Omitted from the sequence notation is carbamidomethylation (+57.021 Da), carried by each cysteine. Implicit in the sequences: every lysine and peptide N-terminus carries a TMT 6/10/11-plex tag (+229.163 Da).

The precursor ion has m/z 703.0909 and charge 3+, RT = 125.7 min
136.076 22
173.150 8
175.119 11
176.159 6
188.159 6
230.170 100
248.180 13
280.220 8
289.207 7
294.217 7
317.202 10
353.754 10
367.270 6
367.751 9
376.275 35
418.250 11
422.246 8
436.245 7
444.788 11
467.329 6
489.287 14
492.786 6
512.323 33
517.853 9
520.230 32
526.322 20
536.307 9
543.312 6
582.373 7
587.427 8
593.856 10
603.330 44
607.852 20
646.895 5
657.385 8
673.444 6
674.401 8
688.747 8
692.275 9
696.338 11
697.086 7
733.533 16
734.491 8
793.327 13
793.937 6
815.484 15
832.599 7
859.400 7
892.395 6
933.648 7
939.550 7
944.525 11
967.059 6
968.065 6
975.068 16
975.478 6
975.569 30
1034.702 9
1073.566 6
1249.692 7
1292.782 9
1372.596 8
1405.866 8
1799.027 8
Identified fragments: 230.170 tag ion | 603.330 b(4) | 376.275 y(1) | 733.533 y(2) | 815.484 b(6) | 489.287 b(3) | 944.525 b(7) | 418.250 b(2) | 317.202 b(1) | 517.853 y(5)^2+ | 1034.702 y(5) | 1292.782 y(7) | 1405.866 y(8) | 933.648 y(4) | 832.599 y(3) | 697.086 precursor-H2O^3+ | 582.373 y(6)^2+ | 289.207 a(1) | 1073.566 b(8) | 467.329 y(4)^2+ | 367.270 y(2)^2+ | 646.895 y(7)^2+
Sequence: STANVLEETTVKK (99%)
Mods: only the fixed ones
Elemental formula: C84[13C]12H166N19[15N]3O29
Calculated mass: 2106.2505 Da
Error: +0.2 ppm
Explained intensity: 43%
Cleavages seen: 12 of 12
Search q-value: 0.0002
Organism: Homo sapiens
Order not shown by the fragments: none

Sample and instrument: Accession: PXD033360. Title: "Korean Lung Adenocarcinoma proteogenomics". The sample was sourced from Homo sapiens. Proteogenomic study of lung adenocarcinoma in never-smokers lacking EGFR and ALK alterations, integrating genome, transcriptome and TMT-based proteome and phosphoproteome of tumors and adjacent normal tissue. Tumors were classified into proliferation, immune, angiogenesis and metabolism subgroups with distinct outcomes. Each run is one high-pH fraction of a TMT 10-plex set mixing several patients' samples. Sample details: material: lung tissue; clinical group: never-smoker lung adenocarcinoma without EGFR or ALK alteration; extract: tryptic peptides, high-pH reversed-phase fraction, global proteome; fraction: 21. Digested with trypsin. Fragmentation was carried out by HCD, with Q Exactive as the instrument.